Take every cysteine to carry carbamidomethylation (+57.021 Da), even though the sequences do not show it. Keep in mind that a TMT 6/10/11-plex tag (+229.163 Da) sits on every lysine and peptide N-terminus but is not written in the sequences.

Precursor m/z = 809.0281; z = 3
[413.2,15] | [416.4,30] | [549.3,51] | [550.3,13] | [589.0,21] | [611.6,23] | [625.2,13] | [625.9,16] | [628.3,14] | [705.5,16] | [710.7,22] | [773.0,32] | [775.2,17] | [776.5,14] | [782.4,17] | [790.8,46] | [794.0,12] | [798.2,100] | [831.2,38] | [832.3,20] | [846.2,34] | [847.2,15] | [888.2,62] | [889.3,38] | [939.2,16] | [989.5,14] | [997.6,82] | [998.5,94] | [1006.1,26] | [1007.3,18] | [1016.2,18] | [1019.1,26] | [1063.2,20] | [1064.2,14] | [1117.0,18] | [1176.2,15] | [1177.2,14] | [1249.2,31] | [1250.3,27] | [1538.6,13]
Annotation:
m/z 549.3: y4
m/z 831.2: y7
m/z 888.2: y8
m/z 1016.2: y9
m/z 1176.2: y10
m/z 589.0: y10 2+
m/z 710.7: y12 2+
m/z 628.3: b4
m/z 775.2: b5
m/z 1006.1: b7
m/z 1249.2: b9
m/z 625.2: b9 2+
m/z 705.5: b10 2+
m/z 798.2: b12 2+
m/z 939.2: b15 2+
m/z 1019.1: b16 2+
m/z 1117.0: b18-H2O 2+
m/z 846.2: b6 or b13 2+
m/z 1063.2: b8 or y18 2+
m/z 550.3: y4 isotope
m/z 832.3: y7 isotope
m/z 889.3: y8 isotope
m/z 1177.2: y10 isotope
m/z 1250.3: b9 isotope
Proposed peptide: ADPDFACGWCQGPGQCTLR (secure)
Modifications: only the fixed ones | Calculated monoisotopic mass: 2424.0612 Da | Precursor mass error: +0.5 ppm | Species: Homo sapiens | Observed mass: 2424.062 Da

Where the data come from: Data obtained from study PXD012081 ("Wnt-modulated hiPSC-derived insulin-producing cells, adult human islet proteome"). Species: Homo sapiens. The sample: run type: fraction series; material: hiPSC-derived pancreatic endocrine cells and adult pancreatic islets (mixed in TMT pool); extract: basic pH reversed-phase peptide fraction. Protease for the digest: trypsin. The measurements used Orbitrap Fusion as the mass spectrometer and CID for fragmentation. Low-resolution MS/MS; allow 0.5 m/z on fragment masses.